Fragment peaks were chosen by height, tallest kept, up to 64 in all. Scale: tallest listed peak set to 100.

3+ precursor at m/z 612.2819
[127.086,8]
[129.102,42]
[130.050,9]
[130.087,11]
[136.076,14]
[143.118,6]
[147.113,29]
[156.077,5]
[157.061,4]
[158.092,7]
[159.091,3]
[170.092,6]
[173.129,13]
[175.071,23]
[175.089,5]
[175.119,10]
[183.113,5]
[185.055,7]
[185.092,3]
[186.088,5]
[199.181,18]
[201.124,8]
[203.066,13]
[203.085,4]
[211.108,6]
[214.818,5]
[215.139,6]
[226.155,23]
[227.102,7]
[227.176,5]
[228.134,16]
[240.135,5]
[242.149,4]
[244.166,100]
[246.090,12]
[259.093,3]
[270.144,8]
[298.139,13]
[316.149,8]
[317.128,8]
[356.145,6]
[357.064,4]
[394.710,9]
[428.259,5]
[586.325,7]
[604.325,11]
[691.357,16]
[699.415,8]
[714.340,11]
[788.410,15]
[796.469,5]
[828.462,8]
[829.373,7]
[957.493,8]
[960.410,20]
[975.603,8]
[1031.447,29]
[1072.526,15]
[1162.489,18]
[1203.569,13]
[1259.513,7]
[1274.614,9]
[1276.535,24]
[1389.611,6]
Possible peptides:
* DSLNMAMDEEIARDPK [99%]
Formula: C74H123N21O29S2 | Monoisotopic mass: 1833.8237 Da | Precursor error: +0.1 ppm | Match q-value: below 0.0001 | Organism: Dreissena polymorpha | Precursor neutral mass: 1833.824 Da
Peak assignments:
- y1-H2O, 129.102
- y1-NH3, 130.087
- y1, 147.113
- a2, 175.071
- b2-H2O, 185.055
- b2, 203.066
- y2-H2O, 226.155
- y2, 244.166
- b3-H2O, 298.139
- b3, 316.149
- NMA internal, 317.128
- y5, 586.325
- y6, 699.415
- y7, 828.462
- y8, 957.493
- y9, 1072.526
- y10, 1203.569
- y11, 1274.614

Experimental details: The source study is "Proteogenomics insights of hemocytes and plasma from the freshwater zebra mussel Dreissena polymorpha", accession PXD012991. The biological material was derived from Dreissena polymorpha. Enzyme: trypsin. Data acquired on Q Exactive.